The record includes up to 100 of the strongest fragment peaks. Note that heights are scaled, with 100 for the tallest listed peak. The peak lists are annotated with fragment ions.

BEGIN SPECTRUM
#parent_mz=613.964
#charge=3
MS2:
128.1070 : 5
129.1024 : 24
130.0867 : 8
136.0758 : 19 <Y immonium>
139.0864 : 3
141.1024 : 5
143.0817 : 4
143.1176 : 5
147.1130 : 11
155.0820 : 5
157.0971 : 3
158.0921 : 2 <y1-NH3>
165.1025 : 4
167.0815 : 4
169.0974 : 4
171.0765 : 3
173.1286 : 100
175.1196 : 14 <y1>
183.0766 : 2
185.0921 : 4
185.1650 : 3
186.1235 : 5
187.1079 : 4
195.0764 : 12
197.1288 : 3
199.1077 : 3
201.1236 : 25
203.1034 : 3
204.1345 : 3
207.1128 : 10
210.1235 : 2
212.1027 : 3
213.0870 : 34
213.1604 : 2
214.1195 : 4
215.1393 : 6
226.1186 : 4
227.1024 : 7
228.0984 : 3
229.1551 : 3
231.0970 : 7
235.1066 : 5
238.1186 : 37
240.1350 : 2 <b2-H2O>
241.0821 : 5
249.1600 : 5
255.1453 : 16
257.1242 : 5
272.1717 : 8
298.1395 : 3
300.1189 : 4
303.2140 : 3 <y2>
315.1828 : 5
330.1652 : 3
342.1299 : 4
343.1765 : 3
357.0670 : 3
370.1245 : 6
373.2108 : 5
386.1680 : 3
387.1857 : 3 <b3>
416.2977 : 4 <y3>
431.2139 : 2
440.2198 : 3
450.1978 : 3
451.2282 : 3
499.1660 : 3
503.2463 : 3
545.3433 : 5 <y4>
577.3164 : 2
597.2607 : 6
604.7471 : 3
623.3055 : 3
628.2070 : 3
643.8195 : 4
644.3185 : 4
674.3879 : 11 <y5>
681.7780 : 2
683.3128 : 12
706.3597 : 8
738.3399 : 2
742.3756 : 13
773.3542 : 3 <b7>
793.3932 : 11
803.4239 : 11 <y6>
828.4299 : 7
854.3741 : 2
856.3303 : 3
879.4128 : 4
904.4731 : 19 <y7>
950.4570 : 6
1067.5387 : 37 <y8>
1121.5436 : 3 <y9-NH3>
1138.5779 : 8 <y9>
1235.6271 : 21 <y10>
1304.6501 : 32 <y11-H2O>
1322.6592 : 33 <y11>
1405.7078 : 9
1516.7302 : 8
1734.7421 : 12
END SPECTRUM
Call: [Carbamidomethyl]-TVEMSPAYTEEELKR
Assignment confidence: less likely
Runners-up: TVEM[Carbamidomethyl]SPAYTEEELKR (less likely); TVE[Carbamidomethyl]MSPAYTEEELKR (less likely)
Too few site-determining ions to place the modification firmly.
Observed mass: 1838.870 Da

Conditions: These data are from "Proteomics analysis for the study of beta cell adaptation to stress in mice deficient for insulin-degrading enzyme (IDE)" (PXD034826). The sample analysed here came from Mus musculus. Sample conditions: strain: NOD; material: pancreatic islets. The proteins had been digested by trypsin. MS/MS acquired on timsTOF. Charge deconvolution was applied to those fragments whose charge was readable.